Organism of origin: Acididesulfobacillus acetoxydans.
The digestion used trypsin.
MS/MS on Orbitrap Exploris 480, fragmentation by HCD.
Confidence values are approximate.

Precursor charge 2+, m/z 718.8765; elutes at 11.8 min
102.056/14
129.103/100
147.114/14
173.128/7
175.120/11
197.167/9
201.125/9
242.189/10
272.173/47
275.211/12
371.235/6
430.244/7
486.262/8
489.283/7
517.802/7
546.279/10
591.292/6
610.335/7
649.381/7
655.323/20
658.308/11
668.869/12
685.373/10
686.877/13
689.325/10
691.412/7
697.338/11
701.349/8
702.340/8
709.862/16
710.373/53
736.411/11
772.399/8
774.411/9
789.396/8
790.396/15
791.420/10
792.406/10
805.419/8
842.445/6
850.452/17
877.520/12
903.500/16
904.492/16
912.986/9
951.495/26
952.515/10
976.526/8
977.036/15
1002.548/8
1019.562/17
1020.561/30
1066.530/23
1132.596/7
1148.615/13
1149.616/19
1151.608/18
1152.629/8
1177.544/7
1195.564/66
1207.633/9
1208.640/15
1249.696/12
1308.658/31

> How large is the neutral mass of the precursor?
M = (m/z − 1.00728) × 2 = 1435.738 Da.

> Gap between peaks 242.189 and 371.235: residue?
The residue matching the gap of 129.046 is glutamate (E), residue mass 129.043.

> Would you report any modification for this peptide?
No modifications to list.

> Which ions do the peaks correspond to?
175.120 [y1+ +R], 649.381 [y5+], 736.411 [y6+ +S], 850.452 [y7+ +N], 951.495 [y8+ +T], 1066.530 [y9+ +D], 1195.564 [y10+ +E], 1308.658 [y11+ +I], 242.189 [b2+ +KI], 371.235 [b3+ +E], 486.262 [b4+ +D], 701.349 [b6+ +TN], 1177.544 [y10-H2O+], 709.862 [p-H2O++], 710.373 [p-NH3++], 102.056 [Imm-E]

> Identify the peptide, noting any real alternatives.
KIEDTNSPYITR 0.99